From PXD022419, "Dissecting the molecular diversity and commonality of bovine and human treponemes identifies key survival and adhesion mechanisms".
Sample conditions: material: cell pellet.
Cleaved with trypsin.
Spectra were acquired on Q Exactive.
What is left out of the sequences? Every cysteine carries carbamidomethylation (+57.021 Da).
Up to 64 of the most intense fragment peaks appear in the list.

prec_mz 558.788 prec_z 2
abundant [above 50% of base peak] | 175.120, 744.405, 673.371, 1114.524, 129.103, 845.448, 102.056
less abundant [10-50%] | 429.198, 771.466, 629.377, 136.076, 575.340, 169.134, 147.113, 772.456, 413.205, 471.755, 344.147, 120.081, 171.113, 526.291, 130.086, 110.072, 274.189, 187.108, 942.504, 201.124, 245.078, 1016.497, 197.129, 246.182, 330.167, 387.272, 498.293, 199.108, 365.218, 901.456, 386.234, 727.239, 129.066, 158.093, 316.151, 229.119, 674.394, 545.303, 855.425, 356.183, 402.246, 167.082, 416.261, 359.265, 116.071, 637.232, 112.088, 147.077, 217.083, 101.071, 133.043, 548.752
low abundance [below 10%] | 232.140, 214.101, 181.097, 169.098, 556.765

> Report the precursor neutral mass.
1115.561 Da, obtained as 2 × (m/z − 1.00728).

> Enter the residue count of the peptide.
It has 12 residues.

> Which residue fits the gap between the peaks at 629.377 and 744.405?
Here the gap is 115.028, a match for aspartate (D) with its residue mass of 115.027.

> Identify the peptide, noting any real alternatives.
SSPTDGGLGLGR - 99%

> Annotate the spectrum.
175.120 is y1+ | 232.140 is y2+ | 402.246 is y4+ | 629.377 is y7+ | 744.405 is y8+ | 845.448 is y9+ | 942.504 is y10+ | 471.755 is y10++ | 158.093 is y1-NH3+ | 147.077 is a2+ | 112.088 is Imm-R-NH3

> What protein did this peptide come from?
Na+/H+ antiporter NhaC-like C-terminal domain-containing protein (HMPREF9195_00687, A0AA87NV49, Treponema medium), residues 369 to 380.

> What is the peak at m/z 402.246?
The m/z 402.246 peak is y4+, meaning the last 4 residues (GLGR), charge 1+.

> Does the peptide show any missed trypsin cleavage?
There are none.

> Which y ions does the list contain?
y1, y2, y4, y7, y8, y9 and y10.